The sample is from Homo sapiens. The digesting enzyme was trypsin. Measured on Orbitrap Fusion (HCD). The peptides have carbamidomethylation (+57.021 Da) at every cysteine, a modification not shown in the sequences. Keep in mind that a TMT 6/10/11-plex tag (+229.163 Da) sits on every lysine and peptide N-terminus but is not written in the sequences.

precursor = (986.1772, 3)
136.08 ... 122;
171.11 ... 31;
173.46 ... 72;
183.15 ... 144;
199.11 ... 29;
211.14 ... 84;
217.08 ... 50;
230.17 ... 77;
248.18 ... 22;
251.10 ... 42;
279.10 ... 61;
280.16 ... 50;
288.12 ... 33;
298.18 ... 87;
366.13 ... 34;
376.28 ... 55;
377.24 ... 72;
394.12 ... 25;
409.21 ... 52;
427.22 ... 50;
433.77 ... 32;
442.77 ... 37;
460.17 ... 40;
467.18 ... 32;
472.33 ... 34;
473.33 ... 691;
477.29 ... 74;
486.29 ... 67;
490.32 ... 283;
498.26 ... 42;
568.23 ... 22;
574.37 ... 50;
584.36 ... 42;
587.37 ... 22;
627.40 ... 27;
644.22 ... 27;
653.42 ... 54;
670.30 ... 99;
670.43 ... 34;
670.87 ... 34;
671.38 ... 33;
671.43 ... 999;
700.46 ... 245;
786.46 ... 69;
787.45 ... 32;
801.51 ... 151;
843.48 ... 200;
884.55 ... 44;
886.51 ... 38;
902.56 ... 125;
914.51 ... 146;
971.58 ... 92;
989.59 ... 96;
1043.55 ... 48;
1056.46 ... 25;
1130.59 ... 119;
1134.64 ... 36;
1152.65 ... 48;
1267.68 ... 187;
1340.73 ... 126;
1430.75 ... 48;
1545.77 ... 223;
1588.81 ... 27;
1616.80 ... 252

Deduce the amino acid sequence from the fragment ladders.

The neutral mass of the precursor (m/z 986.1772, 3+) is 2955.510 Da.

For the y series, read from the C-terminus and start from water plus a proton (19.018):
y1 376.28: +357.26 = K(+229.16)
y2 473.33: +97.05 = P
y3 574.37: +101.04 = T
y4 671.43: +97.06 = P
y5 786.46: +115.03 = D
y6 843.48: +57.02 = G
y7 914.51: +71.03 = A
y8 1043.55: +129.04 = E
y9 1130.59: +87.04 = S
y11 1340.73: +210.14 = tentatively L/I + P, order unknown
From the final y ion to the whole peptide (MH+): 1615.79 = a gap (residues unknown)

b ladder, starting at 1.007 for a proton, read from the N-terminus:
b1 377.24: +376.23 = F with the terminal +229.16
b2 490.32: +113.08 = L/I
b3 587.37: +97.05 = P
b4 700.46: +113.09 = L/I
b5 801.51: +101.05 = T
b6 902.56: +101.05 = T
b7 989.59: +87.03 = S
b8 1152.65: +163.06 = Y
b9 1267.68: +115.03 = D
b10 1430.75: +163.07 = Y
b11 1545.77: +115.02 = D
b12 1616.80: +71.03 = A

Reading, N- to C-terminus: FLPLTTSYDYDA[210.14 Da]SEAGDPTPK (unresolved stretches are given as masses). L stands for leucine or isoleucine, which have the same mass.

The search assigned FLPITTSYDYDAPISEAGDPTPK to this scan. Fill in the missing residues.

PI weighs 210.137, for the gap of 210.14.
Its calculated mass is 2955.516 Da, and the precursor gives 2955.510.

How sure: 0.99
Marked peaks: 671.43: y4; 473.33: y2; 490.32: b2; 1616.80: b12; 700.46: b4; 1545.77: b11; 843.48: y6; 1267.68: b9; 801.51: b5; 914.51: y7; 183.15: int LP-CO; 1340.73: y11; 902.56: b6; 136.08: imm(Y); 1130.59: y9; 989.59: b7; 971.58: b7-H2O; 298.18: int PIS; 211.14: int LP; 230.17: cleaved tag; 377.24: b1; 786.46: y5; 279.10: int YD; 376.28: y1; 653.42: y4-H2O; 574.37: y3; 427.22: int PISE; 217.08: int SE; 280.16: int PIS-H2O; 1430.75: b10; 1043.55: y8; 1152.65: b8; 884.55: b6-H2O; 251.10: int SY; 498.26: int PISEA; 1134.64: b8-H2O; 670.87: y11++; 366.13: int SYD; 288.12: int SEA; 467.18: int TSYD; 171.11: int PT-CO; 199.11: int PT; 1588.81: a12; 394.12: int DYD; 587.37: b3